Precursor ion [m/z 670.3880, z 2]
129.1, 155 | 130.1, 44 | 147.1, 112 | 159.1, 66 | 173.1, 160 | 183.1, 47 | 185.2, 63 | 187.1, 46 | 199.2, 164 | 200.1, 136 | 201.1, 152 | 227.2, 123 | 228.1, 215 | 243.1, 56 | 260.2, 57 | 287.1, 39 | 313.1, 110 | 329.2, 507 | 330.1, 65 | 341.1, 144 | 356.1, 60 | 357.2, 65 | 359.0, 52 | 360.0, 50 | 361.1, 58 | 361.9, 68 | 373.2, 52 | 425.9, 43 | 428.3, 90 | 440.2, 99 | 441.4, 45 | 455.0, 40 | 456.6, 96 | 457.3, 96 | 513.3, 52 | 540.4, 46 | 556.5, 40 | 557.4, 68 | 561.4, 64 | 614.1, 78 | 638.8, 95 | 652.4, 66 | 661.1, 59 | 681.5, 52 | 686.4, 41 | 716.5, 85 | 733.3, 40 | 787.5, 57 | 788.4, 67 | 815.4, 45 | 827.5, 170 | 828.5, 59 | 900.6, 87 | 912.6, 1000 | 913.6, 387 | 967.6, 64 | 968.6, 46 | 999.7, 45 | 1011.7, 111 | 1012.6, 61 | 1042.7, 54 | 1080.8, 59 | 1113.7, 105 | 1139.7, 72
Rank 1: TVQVPVGQSLVGR
P(correct): 99%
Could also be: none
Modified residues: none
Elemental formula: C58H102N18O18
Mass error: -0.4 ppm
Explained intensity: 43%
Cleavages seen: 6 of 12
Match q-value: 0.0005
Protein match: ATP synthase subunit alpha (atpA, B8I577)
Position in protein: 97-109
Species: Ruminiclostridium cellulolyticum
Precursor neutral mass: 1338.761 Da
Order not shown by the fragments: T1-V2, Q8-R13
Explained peaks:
129.1, 155 <unknown> | 130.1, 44 <unknown> | 147.1, 112 <unknown> | 159.1, 66 <unknown> | 173.1, 160 <a2> | 183.1, 47 <b2-H2O> | 185.2, 63 <unknown> | 187.1, 46 <unknown> | 199.2, 164 <unknown> | 200.1, 136 <unknown> | 201.1, 152 <b2> | 227.2, 123 <unknown> | 228.1, 215 <unknown> | 243.1, 56 <unknown> | 260.2, 57 <unknown> | 287.1, 39 <unknown> | 313.1, 110 <unknown> | 329.2, 507 <b3> | 330.1, 65 <unknown> | 341.1, 144 <unknown> | 356.1, 60 <unknown> | 357.2, 65 <unknown> | 359.0, 52 <unknown> | 360.0, 50 <unknown> | 361.1, 58 <unknown> | 361.9, 68 <unknown> | 373.2, 52 <unknown> | 425.9, 43 <unknown> | 428.3, 90 <b4> | 440.2, 99 <unknown> | 441.4, 45 <unknown> | 455.0, 40 <unknown> | 456.6, 96 <unknown> | 457.3, 96 <unknown> | 513.3, 52 <y5-H2O> | 540.4, 46 <unknown> | 556.5, 40 <unknown> | 557.4, 68 <unknown> | 561.4, 64 <unknown> | 614.1, 78 <unknown> | 638.8, 95 <unknown> | 652.4, 66 <unknown> | 661.1, 59 <unknown> | 681.5, 52 <b7> | 686.4, 41 <unknown> | 716.5, 85 <y7> | 733.3, 40 <unknown> | 787.5, 57 <unknown> | 788.4, 67 <unknown> | 815.4, 45 <y8> | 827.5, 170 <unknown> | 828.5, 59 <unknown> | 900.6, 87 <unknown> | 912.6, 1000 <y9> | 913.6, 387 <y9 M+1> | 967.6, 64 <unknown> | 968.6, 46 <unknown> | 999.7, 45 <unknown> | 1011.7, 111 <y10> | 1012.6, 61 <y10 M+1> | 1042.7, 54 <unknown> | 1080.8, 59 <a11> | 1113.7, 105 <unknown> | 1139.7, 72 <y11>

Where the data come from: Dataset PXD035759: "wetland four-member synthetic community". Experimental condition: organism: Ruminiclostridium cellulolyticum + Desulfovibrio vulgaris + Methanospirillum hungatei + Methanosaeta concilii; strain: H10 + Hildenborough + JF-1 + GP6; material: cells (quad-culture cell pellet); medium: modified VM medium with 10 g/L cellulose. Peptides were generated by digestion with trypsin. Instrument: LTQ Orbitrap Elite; fragmentation: HCD. Fragment tolerance: 0.5 m/z.